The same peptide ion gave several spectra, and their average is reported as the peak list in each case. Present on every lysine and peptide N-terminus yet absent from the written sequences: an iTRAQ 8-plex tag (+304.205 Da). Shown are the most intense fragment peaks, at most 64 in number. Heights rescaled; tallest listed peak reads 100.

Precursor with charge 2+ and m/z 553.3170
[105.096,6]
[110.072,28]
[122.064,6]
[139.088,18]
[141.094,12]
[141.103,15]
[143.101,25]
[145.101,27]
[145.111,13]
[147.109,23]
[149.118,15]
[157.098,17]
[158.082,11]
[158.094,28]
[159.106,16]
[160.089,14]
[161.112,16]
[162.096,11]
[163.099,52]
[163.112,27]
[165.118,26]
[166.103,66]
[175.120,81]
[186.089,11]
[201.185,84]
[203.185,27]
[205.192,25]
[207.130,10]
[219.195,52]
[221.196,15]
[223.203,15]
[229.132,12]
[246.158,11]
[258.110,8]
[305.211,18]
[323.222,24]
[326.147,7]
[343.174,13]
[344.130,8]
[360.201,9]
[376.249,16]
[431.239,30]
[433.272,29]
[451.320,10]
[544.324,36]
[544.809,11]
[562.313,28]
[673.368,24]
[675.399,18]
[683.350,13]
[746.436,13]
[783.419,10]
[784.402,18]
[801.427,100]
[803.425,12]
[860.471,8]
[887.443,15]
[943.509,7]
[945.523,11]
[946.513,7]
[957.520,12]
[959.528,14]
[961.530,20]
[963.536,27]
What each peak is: y1 +R (175.120), y2 +A (246.158), y3 +N (360.201), y4 +A (431.239), y5 +L (544.324), y6 +E (673.368), b1 +Q (433.272), b2 +E (562.313), b3 +L (675.399), b4 +A (746.436), b5 +N (860.471), y1-NH3 (158.094), y2-NH3 (229.132), y3-NH3 (343.174), prec-NH3^2 (544.809), tag ion (305.211)
Proposed peptides:
- QELANAR (99%)
Mods: only the fixed ones | Elemental formula: C39[13C]7H80N15[15N]O15 | Taxon: Escherichia coli

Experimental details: Species sampled: Escherichia coli. The fragments were produced by HCD.